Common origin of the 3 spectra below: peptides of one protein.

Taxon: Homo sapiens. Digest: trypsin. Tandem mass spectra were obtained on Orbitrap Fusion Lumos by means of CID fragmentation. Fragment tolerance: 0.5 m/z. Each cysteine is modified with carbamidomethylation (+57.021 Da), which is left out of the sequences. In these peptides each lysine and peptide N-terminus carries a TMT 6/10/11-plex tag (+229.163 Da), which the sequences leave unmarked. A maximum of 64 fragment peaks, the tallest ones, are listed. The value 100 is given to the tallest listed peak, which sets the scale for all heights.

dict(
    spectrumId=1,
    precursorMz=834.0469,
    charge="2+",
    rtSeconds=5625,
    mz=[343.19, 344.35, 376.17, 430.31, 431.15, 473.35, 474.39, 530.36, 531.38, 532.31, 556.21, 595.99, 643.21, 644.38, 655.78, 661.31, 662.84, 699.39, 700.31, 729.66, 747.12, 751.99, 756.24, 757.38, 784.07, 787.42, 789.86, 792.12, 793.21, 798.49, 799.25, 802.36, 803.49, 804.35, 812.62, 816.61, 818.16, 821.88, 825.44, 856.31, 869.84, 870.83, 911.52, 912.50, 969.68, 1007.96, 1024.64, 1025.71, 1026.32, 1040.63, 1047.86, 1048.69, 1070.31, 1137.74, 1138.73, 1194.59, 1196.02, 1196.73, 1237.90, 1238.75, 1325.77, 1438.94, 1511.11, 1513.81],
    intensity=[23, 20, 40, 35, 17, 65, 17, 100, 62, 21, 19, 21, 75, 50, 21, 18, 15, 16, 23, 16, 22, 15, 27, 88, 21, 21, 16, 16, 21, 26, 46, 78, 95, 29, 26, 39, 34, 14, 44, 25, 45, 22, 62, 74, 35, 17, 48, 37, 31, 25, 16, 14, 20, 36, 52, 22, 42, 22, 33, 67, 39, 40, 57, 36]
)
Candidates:
1) LSPTAVLILGPK	confident
Assignments: 343.19 is b(1), 376.17 is y(1), 430.31 is b(2), 473.35 is y(2), 474.39 is y(2) M+1, 530.36 is y(3), 662.84 is y(11)++, 699.39 is b(5), 798.49 is b(6), 911.52 is b(7), 1024.64 is b(8), 1025.71 is b(8) M+1, 1137.74 is b(9), 1237.90 is y(10)

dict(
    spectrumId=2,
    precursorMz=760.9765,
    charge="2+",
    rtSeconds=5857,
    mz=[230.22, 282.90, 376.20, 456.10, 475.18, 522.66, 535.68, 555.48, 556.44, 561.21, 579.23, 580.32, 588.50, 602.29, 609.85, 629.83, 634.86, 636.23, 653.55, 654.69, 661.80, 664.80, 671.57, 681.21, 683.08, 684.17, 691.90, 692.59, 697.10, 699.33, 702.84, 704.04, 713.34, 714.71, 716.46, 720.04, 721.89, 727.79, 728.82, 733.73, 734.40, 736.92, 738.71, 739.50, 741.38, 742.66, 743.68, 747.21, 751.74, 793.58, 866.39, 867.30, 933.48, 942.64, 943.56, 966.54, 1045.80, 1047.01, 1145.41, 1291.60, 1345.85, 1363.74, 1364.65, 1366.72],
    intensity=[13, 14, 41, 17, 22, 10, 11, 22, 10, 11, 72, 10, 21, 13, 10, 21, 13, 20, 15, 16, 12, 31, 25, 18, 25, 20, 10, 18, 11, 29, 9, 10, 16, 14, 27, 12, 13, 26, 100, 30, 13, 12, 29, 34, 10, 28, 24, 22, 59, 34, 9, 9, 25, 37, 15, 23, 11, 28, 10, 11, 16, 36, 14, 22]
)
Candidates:
1) YADLLQLVK	confident
Assignments: 376.20 is y(1), 475.18 is y(2), 561.21 is b(3)-H2O, 579.23 is b(3), 580.32 is b(3) M+1, 588.50 is y(3), 716.46 is y(4), 751.74 is parent-H2O++, 933.48 is b(6), 942.64 is y(6), 943.56 is y(6) M+1

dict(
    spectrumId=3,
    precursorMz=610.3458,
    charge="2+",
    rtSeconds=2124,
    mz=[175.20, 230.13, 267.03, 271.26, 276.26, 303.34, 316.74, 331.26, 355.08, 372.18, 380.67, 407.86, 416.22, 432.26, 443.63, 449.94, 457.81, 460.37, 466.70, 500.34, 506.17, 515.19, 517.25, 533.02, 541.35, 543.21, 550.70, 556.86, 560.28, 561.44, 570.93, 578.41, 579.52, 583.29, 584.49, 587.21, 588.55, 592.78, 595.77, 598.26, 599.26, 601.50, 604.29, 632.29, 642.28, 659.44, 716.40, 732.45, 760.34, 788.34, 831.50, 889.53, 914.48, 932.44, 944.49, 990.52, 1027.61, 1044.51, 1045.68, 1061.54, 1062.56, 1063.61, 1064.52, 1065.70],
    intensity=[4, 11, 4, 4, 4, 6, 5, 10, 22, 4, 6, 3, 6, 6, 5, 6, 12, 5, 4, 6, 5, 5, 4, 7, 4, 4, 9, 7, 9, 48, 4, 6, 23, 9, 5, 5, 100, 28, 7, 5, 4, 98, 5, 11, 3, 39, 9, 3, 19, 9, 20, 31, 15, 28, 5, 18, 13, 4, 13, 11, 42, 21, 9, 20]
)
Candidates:
1) TTEAQATIR	confident
Assignments: 175.20 is y(1), 271.26 is y(2)-NH3, 303.34 is a(1), 331.26 is b(1), 372.18 is y(3)-NH3, 432.26 is b(2), 460.37 is y(4), 543.21 is b(3)-H2O, 561.44 is b(3), 588.55 is y(5), 601.50 is parent-H2O++, 632.29 is b(4), 659.44 is y(6), 732.45 is a(5), 760.34 is b(5), 788.34 is y(7), 831.50 is b(6), 889.53 is y(8), 914.48 is b(7)-H2O, 932.44 is b(7), 1027.61 is b(8)-H2O, 1045.68 is b(8)

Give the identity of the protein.
BPI fold-containing family B member 1 (BPIFB1, Q8TDL5).

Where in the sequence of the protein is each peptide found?
LSPTAVLILGPK (23-34), TTEAQATIR (134-142), YADLLQLVK (212-220).

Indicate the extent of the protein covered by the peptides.
Out of 484 residues, 30; that is 6%.